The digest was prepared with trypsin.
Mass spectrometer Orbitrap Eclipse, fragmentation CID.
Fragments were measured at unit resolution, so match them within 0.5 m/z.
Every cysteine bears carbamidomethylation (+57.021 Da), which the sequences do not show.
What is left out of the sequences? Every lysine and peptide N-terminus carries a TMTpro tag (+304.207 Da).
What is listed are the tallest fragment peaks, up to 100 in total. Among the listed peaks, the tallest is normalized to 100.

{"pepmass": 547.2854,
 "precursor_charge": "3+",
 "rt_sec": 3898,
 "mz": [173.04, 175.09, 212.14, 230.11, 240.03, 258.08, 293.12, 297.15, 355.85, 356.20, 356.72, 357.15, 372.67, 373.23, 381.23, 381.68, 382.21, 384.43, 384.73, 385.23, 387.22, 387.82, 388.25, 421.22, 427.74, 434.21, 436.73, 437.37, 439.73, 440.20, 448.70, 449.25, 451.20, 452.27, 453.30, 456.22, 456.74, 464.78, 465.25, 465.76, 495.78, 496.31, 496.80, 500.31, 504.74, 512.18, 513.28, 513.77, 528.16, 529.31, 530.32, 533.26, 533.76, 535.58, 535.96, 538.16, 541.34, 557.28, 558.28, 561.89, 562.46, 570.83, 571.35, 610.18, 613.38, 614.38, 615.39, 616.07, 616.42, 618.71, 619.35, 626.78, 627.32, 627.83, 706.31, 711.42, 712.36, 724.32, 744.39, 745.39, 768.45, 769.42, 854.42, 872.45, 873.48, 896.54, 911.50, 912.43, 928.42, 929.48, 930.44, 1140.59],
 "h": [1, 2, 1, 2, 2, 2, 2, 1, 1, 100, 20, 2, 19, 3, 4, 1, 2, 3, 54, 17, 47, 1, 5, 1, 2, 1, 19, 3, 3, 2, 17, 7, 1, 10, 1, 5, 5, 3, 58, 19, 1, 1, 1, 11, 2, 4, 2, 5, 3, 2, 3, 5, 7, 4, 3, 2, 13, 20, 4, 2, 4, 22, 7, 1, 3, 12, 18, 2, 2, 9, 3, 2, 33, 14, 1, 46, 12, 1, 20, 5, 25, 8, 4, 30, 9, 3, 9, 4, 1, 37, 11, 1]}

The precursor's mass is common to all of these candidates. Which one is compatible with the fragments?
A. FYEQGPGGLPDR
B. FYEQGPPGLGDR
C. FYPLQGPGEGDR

Select A (FYEQGPGGLPDR). Count the b and y ions that match: 18 for A, 14 for B and 8 for C.

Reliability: 99%
What each peak is: 175.09 [y1], 356.20 [y7^2], 384.73 [y8^2], 387.22 [y3], 436.73 [b4^2], 439.73 [y9-H2O^2], 448.70 [y9^2], 452.27 [b1], 453.30 [b1 iso1], 465.25 [b5^2], 500.31 [y4], 533.26 [b7-H2O^2], 541.34 [parent-H2O^3], 557.28 [y5], 558.28 [y5 iso1], 561.89 [b8-H2O^2], 570.83 [b8^2], 614.38 [y6], 615.39 [b2], 627.32 [b9^2], 711.42 [y7], 712.36 [y7 iso1], 744.39 [b3], 745.39 [b3 iso1], 768.45 [y8], 769.42 [y8 iso1], 854.42 [b4-H2O], 872.45 [b4], 873.48 [b4 iso1], 896.54 [y9], 911.50 [b5-H2O], 929.48 [b5], 930.44 [b5 iso1], 1140.59 [b8]